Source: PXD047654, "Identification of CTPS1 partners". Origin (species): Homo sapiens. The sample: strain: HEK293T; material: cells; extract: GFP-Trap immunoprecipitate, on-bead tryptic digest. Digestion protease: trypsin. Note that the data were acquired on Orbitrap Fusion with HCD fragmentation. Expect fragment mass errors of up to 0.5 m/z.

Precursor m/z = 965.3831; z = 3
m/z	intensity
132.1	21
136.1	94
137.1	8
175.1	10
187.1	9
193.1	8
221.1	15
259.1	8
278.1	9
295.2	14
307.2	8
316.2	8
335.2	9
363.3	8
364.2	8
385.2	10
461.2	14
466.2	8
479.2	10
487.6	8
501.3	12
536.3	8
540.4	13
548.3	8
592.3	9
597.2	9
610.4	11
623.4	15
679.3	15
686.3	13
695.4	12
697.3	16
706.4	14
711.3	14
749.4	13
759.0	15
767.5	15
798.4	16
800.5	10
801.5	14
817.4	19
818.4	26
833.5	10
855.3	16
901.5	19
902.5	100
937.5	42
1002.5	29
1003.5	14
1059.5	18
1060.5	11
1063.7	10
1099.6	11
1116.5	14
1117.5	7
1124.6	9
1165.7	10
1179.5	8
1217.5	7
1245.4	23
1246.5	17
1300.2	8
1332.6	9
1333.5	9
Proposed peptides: {"GGSGGSHGGGSGFGGESGGSYGGGEEASGSGGGYGG": 0.90}
Molecular formula: C114H160N38O52 | Monoisotopic mass: 2893.1044 Da | Precursor error: +8.0 ppm | Backbone bonds with an ion: 16 of 35 | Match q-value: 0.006 | From protein: Keratin, type I cytoskeletal 9 (KRT9, P35527) | Precursor neutral mass: 2893.127 Da | Specificity: one end was not made by the enzyme | Order taken from the database: G1-G4, S6-H7, G19-S20, Y21-E26, A27-G33, Y34-G36
Annotated peaks:
- 136.1: imm Y
- 259.1: b4
- 316.2: b5
- 335.2: y4-H2O
- 385.2: b6-H2O
- 536.3: y7-H2O
- 540.4: b7
- 597.2: b8
- 623.4: b16++
- 686.3: b18-H2O++
- 695.4: b18++
- 711.3: b10
- 767.5: b20++
- 798.4: b11
- 855.3: b12
- 1002.5: b13
- 1003.5: b13 13C
- 1059.5: b14
- 1060.5: b14 13C
- 1063.7: b26++
- 1116.5: b15
- 1117.5: b15 13C
- 1217.5: a16
- 1245.4: b16
- 1300.2: b33++
- 1332.6: b17
- 1333.5: b17 13C